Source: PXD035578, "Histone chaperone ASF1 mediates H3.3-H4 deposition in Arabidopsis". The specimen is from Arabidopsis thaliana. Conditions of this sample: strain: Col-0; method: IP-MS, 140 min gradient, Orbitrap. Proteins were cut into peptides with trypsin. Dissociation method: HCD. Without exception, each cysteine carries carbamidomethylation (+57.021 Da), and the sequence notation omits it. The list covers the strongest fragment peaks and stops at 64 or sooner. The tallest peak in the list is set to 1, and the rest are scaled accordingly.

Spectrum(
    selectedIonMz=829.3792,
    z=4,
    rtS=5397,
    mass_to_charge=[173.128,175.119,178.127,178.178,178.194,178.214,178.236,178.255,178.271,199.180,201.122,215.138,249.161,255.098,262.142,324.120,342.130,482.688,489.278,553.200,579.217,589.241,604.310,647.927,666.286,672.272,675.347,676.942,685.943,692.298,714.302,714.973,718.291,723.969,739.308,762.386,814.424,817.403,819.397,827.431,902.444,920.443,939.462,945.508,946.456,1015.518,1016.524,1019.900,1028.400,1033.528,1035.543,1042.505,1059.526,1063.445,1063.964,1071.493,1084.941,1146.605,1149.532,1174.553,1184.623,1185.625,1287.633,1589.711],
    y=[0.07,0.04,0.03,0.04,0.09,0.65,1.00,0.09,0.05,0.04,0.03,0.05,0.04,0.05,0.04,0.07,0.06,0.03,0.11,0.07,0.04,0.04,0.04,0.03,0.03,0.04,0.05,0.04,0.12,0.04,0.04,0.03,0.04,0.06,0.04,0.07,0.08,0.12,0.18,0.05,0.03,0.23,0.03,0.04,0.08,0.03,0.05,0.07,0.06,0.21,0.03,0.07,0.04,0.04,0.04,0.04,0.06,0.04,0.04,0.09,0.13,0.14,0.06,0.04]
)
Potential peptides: {"(+43.01)-AHDADLHCVDWNPHDDNLILTGSADNTVR": "more likely than not"}
Neutral mass: 3313.488 Da
Annotated peaks:
175.12,y1
489.28,y4
604.31,y5
675.35,y6
762.39,y7
819.40,y8
920.44,y9
1033.53,y10
1146.61,y11
553.20,b5
666.29,b6
589.24,b10(2+)
739.31,b12(2+)
647.93,b16(3+)
1028.40,b17(2+)
685.94,b17(3+)
1084.94,b18(2+)
902.44,y9-H2O
1015.52,y10-H2O
1019.90,b17-NH3(2+)
579.22,internal-PHDDN
692.30,internal-PHDDNL